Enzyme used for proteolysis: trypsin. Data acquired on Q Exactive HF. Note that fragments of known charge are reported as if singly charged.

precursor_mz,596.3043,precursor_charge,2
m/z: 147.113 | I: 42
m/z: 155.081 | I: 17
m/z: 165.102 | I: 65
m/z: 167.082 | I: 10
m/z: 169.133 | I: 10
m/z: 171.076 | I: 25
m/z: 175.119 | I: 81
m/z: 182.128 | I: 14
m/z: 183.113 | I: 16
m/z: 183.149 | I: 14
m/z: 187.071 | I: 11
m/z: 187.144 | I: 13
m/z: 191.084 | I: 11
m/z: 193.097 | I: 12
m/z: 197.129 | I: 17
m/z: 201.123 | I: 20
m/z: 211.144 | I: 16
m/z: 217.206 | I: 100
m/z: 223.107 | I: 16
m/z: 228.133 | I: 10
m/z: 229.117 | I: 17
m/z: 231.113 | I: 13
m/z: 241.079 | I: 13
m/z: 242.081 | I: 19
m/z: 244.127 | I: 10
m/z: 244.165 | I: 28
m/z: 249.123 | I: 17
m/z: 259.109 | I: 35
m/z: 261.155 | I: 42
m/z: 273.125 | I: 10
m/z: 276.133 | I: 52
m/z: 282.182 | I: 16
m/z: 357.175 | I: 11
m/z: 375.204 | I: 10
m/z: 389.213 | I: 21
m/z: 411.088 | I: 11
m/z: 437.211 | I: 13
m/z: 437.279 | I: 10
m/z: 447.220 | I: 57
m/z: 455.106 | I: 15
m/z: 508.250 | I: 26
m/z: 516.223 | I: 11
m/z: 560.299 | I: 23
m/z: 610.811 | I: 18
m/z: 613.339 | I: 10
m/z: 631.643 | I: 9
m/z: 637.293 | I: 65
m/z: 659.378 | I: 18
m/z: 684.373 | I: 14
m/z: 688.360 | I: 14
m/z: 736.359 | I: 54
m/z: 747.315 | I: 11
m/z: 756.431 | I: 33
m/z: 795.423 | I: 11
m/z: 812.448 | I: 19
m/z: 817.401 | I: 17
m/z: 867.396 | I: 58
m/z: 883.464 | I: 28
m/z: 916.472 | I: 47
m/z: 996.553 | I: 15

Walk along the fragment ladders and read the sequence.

The neutral mass calculated from the precursor m/z 596.3043 and charge 2+ is 1190.594 Da.

y series, C-terminal residue first, counted from water plus a proton (19.018):
y1 147.113: +128.095 = K
y2 261.155: +114.042 = N
y? 447.220: +186.065 = maybe W, or A + D, or E + G; order not shown
y? 560.299: +113.079 = L/I
y? 688.360: +128.061 = Q
y? 817.401: +129.041 = E
y? 916.472: +99.071 = V
What remains between the final y ion and the whole peptide (MH+)? 275.13 = maybe F + Q, or K + M(+15.99); order not shown

In the b series, reading runs from the N-terminus and begins at a proton (1.007):
b2 276.133: +275.126 = maybe F + Q, or K + M(+15.99); order not shown
b3 375.204: +99.071 = V

Partial sequence: [275.126 Da]VEQL[186.065 Da]NK. I and L are not distinguished.

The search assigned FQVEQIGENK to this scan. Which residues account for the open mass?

The gap of 275.126 is FQ, calculated 275.127.
The gap of 186.065 is GE, calculated 186.064.
Calculated mass 1190.593 Da; observed 1190.594 Da.

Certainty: 99%
Marked peaks: 147.113: y1, 261.155: y2, 447.220: y4, 560.299: y5, 688.360: y6, 817.401: y7, 916.472: y8, 276.133: b2, 375.204: b3, 244.127: y2-17, 259.109: b2-17, 357.175: internal QVE